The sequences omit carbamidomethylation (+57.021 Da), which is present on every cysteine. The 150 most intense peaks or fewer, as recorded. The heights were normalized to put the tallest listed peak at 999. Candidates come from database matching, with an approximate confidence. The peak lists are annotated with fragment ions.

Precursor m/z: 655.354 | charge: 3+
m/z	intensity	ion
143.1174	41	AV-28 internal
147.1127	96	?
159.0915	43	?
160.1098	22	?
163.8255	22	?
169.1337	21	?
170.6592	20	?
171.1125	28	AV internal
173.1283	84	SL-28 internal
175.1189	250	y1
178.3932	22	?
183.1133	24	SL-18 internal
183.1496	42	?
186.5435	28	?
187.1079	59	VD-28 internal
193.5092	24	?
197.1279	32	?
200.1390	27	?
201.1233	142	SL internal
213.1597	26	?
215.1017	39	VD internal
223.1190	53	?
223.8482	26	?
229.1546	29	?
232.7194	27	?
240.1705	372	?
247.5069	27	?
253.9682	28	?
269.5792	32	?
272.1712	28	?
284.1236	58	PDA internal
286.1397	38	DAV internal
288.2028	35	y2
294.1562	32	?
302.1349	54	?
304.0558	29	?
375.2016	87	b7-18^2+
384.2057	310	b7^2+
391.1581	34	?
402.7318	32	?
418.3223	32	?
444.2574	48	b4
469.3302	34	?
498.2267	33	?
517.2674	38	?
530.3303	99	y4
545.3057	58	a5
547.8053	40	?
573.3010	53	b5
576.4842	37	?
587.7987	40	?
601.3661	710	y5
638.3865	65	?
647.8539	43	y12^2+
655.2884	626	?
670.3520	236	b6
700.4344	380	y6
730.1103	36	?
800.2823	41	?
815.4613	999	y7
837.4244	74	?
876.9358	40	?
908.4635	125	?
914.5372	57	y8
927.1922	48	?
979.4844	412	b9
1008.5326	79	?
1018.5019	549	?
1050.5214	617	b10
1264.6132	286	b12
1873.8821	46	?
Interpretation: SSLREPPPDAVDVAELLR
P(correct): 98%
Not ruled out: nothing close
PTMs: none
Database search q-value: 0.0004
Protein: Malonyl-CoA-acyl carrier protein transacylase, mitochondrial (Mcat, Q8R3F5)
Residues: 21-38
Taxon: Mus musculus
Measured neutral mass: 1963.040 Da
Cleavage: one end was not made by the enzyme

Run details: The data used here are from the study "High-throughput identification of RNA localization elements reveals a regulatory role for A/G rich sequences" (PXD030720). Sampled organism(s): Mus musculus. Conditions of this sample: material: RNA pull-down eluate from differentiated neuronal cell lysate; extract: desthiobiotinylated RNA affinity purification. Proteins were proteolysed with trypsin. Recorded on Q Exactive HF. These are deconvoluted peaks, so an ion of higher charge, the precursor included, can appear at its 1+ m/z.